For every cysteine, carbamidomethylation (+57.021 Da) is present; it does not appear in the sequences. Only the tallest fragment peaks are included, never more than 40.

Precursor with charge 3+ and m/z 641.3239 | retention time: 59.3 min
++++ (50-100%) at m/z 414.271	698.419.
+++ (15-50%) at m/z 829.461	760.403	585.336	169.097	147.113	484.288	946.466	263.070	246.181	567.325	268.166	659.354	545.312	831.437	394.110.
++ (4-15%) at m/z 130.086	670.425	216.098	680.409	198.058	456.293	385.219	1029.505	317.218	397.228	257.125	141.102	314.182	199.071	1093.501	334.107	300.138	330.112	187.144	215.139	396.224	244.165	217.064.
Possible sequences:
- KGQAVTLMM[Oxidation]DATNMPAVK (prob. 99%)
Molecular formula: C80H140N22O26S3
Precursor mass error: +1.4 ppm
Share of listed intensity explained: 92%
Fragment annotation:
130.086 y1-NH3
147.113 y1
169.097 b2-NH3
187.144 TL-CO internal
215.139 TL internal
216.098 TN internal
246.181 y2
257.125 GQA internal
263.070 M[Oxidation]D internal
268.166 PAV internal
300.138 MPA internal
314.182 b3
317.218 y3
334.107 M[Oxidation]DA internal
385.219 b4
394.110 MM[Oxidation]D internal
414.271 y4
456.293 a5
484.288 b5
545.312 y5
567.325 b6-H2O
585.336 b6
659.354 y6
670.425 a7
680.409 b7-H2O
698.419 b7
760.403 y7
829.461 b8
831.437 y8
946.466 y9
1029.505 y10-CH4SO
1093.501 y10

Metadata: Source species: Homo sapiens. Digestion enzyme: trypsin. Precursor fragmentation: HCD.